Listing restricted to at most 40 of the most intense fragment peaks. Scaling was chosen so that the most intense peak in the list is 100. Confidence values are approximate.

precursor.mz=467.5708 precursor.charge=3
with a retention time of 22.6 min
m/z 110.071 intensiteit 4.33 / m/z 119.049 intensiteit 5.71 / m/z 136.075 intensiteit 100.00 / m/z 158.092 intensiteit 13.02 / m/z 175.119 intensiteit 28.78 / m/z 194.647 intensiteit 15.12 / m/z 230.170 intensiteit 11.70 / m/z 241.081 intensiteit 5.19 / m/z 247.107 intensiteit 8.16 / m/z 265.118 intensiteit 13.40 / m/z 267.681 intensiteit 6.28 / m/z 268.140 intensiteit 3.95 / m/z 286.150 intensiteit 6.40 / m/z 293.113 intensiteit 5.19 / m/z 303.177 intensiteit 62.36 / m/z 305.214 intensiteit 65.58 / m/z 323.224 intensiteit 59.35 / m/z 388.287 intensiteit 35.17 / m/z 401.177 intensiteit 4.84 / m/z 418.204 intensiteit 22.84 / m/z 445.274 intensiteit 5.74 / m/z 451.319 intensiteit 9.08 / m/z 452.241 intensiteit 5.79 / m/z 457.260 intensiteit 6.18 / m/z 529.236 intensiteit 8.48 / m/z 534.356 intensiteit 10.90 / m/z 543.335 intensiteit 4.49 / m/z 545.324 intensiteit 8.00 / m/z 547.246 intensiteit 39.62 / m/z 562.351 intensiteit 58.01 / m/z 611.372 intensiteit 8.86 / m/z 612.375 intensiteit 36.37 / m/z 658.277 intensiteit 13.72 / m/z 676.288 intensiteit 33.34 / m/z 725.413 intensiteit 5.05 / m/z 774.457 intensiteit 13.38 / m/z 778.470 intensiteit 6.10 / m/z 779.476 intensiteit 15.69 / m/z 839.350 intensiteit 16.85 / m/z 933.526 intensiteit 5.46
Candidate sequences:
  K(tmtpro)EYEEDGAR | 75%
  (tmtpro)-KEYEEDGAR | 25%
Too few site-determining ions to place the modification firmly.
Protein: Alpha-centractin (Actr1a, P61164)
Species: Mus musculus
Peaks accounted for for the first candidate: 136.075 immonium Y; 305.214 intact tag; 303.177 y3; 562.351 b2; 547.246 y5; 676.288 y6; 175.119 y1; 418.204 y4; 839.350 y7; 658.277 y6-H2O; 265.118 y5-H2O^2+; 158.092 y1-NH3; 534.356 a2; 529.236 y5-H2O; 545.324 b2-NH3; 286.150 y3-NH3; 293.113 internal EY; 725.413 b3; 401.177 y4-NH3

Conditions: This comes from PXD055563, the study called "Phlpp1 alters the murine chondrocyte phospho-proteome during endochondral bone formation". The origin of the sample is Mus musculus. Recorded for this sample: material: chondrocytes; extract: total protein (unenriched); fraction: 03. The digest was prepared with trypsin. Tandem mass spectra were obtained on Orbitrap Fusion Lumos.